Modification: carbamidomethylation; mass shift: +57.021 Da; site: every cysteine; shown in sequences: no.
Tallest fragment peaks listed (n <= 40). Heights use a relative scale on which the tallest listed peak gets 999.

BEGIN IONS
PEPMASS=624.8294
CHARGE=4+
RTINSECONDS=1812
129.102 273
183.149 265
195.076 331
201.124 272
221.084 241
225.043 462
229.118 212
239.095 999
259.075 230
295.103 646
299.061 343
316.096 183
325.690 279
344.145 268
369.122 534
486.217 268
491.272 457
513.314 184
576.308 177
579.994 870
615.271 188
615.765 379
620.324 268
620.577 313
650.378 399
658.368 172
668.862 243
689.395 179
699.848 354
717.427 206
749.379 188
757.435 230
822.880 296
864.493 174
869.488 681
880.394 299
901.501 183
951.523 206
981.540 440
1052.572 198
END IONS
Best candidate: QM[+15.9949]GESPLPGGPHLVVPPHHQPLR
ID confidence: 60%
Fragment annotation: 259.075 b2-NH3; 316.096 b3-NH3; 325.690 y5++; 491.272 y8++; 513.314 y4; 579.994 y16+++; 620.324 parent-H2O++++; 620.577 parent-NH3++++; 650.378 y5; 699.848 b14-H2O++; 749.379 b15-H2O++; 869.488 y16++; 981.540 y8
Probable co-eluting peptide: LDDMGDSSTSFSQNLKK, charge 3, m/z 624.96; its peaks: 229.118 b2; 344.145 b3; 717.427 y6; 864.493 y7; 951.523 y8; 1052.572 y9

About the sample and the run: The protease used was trypsin. Instrument = Orbitrap Fusion.